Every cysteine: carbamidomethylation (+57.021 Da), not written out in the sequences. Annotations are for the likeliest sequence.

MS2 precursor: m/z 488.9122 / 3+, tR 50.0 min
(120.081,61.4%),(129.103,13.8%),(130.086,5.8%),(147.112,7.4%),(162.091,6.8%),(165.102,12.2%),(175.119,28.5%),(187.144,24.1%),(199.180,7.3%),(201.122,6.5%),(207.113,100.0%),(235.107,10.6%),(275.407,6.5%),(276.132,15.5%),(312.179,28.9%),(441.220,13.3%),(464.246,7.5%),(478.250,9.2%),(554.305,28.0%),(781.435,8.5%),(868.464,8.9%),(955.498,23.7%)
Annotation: 120.08: imm F; 175.12: y1; 207.11: a2; 235.11: b2; 441.22: y3; 478.25: y8++; 868.46: y7; 955.50: y8
Best hit: SFTSSSALRSHER (90%)
Molecular formula: C60H97N21O22; Monoisotopic mass: 1463.7117 Da; Precursor error: +2.1 ppm; Share of listed intensity explained: 59%; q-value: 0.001; Protein: Zinc finger protein 670 (ZNF670, Q9BS34); Measured neutral mass: 1463.715 Da; Order taken from the database: S1-F2, T3-S5, A7-S10, H11-E12

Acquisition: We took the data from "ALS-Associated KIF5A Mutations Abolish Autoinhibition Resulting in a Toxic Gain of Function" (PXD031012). Source organism: Homo sapiens. Recorded for this sample: strain: SK-N-AS; material: cell lysate; treatment: anti-V5 immunoprecipitation; time: 24 h after transfection; extract: V5 immunoprecipitate eluate; method: nanoLC C18, positive mode, DDA, Q Exactive. Protein digestion was performed with trypsin.